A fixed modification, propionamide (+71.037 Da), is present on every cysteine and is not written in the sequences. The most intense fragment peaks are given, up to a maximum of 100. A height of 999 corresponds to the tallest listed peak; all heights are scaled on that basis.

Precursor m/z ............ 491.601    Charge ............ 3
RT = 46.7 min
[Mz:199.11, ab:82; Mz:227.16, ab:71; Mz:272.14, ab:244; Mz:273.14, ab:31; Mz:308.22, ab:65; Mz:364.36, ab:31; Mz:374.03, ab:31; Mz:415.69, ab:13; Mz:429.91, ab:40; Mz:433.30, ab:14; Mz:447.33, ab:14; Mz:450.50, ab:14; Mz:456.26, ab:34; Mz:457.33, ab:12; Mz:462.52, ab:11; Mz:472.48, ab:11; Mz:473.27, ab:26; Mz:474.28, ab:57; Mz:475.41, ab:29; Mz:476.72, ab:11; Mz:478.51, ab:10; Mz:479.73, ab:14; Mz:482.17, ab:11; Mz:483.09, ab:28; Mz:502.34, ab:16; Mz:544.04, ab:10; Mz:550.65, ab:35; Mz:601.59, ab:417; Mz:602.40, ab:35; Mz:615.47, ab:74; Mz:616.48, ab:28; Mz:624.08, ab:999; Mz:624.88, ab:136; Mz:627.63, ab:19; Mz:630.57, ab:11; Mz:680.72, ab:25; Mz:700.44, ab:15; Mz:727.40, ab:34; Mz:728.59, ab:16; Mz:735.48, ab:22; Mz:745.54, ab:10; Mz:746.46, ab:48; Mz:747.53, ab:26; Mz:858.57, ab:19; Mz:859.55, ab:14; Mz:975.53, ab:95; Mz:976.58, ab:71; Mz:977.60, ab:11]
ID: LIFKPFPQDDPR
P(correct): 0.99
Intensity explained: 64%; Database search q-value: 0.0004; Order not shown by the fragments: F3-F6, P7-D10, P11-R12
Annotated peaks: 272.14 = y2, 727.40 = y6, 364.36 = y6++, 624.08 = y10++, 227.16 = b2, 746.46 = b6, 601.59 = b10++, 199.11 = a2, 728.59 = y6 M+1, 747.53 = b6 M+1

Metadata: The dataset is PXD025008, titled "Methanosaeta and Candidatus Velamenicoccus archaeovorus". The sample: run type: fraction series; organism: Methanosaeta and Candidatus Velamenicoccus archaeovorus (enrichment culture); material: cells; medium: methanogenic medium with limonene as carbon source; fraction: gel slice 01. Proteolytic enzyme: trypsin. Acquisition: CID on LTQ Orbitrap Velos. MS2 resolution: low (0.5 m/z tolerance).